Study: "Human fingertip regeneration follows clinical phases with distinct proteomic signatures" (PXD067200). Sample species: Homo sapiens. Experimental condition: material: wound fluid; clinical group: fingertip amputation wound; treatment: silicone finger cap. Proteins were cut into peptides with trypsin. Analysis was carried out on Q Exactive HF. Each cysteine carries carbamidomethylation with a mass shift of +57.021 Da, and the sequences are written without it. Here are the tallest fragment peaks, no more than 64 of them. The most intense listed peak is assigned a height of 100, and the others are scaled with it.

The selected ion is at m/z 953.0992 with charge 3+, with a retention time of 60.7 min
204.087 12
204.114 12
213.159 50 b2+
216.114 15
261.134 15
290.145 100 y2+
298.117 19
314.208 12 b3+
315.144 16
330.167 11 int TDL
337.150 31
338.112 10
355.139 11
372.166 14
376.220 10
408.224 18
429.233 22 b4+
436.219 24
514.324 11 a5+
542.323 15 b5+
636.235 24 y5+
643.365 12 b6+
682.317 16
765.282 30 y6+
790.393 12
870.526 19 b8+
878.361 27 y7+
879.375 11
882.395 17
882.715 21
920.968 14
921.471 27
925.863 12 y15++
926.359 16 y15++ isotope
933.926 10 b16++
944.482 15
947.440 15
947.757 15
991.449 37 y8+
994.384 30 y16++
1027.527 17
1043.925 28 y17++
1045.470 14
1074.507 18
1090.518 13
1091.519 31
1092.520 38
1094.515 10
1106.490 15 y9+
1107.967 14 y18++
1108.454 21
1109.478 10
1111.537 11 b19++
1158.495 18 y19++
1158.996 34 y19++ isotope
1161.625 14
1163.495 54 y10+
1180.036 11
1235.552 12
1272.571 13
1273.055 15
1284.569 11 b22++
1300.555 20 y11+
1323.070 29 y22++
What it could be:
* LVTDLTKVHTECCHGDLLECADDR [99%]
Mods: only the fixed ones
Error: -2.9 ppm
Intensity explained: 52%
Backbone bonds with an ion: 16 of 23
Protein match: Albumin (ALB, P02768)
Protein positions: 258-281